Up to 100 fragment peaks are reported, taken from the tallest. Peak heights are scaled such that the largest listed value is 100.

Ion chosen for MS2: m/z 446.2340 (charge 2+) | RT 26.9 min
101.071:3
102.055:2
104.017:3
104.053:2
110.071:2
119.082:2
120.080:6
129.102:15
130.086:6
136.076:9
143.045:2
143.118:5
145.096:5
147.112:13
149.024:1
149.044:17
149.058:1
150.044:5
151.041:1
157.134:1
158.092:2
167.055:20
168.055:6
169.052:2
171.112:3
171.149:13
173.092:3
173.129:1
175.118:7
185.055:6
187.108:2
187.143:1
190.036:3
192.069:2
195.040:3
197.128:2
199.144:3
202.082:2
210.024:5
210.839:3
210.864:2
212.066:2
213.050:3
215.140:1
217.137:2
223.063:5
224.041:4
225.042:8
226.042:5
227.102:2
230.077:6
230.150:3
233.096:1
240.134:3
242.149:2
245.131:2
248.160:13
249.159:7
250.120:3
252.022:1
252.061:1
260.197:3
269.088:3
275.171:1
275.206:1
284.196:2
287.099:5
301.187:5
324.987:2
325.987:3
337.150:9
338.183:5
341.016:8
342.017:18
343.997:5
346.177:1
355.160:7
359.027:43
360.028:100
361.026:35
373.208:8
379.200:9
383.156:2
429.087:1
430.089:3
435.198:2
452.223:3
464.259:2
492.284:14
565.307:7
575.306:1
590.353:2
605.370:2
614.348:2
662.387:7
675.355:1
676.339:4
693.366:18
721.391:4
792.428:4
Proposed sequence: DNGIIMTK
Reliability: good
Other possibilities: none
Chemical formula: C37H66N10O13S; Calculated monoisotopic mass: 890.4532 Da; Error: +0.3 ppm; Backbone bonds with an ion: 6 of 7; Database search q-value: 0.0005; Precursor neutral mass: 890.453 Da; Order not fixed by the main ion series: D1-N2
Peak annotations: immonium M 104.053 | y1-18 129.102 | y1-17 130.086 | y1 147.112 | a2 202.082 | b2-18 212.066 | b2-17 213.050 | b2 230.077 | y2-18 230.150 | y2 248.160 | b3-18 269.088 | b3 287.099 | y3 379.200 | b4-17 383.156 | y4 492.284 | y5 605.370 | y6 662.387

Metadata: Protease used: trypsin. Which instrument? Q Exactive HF.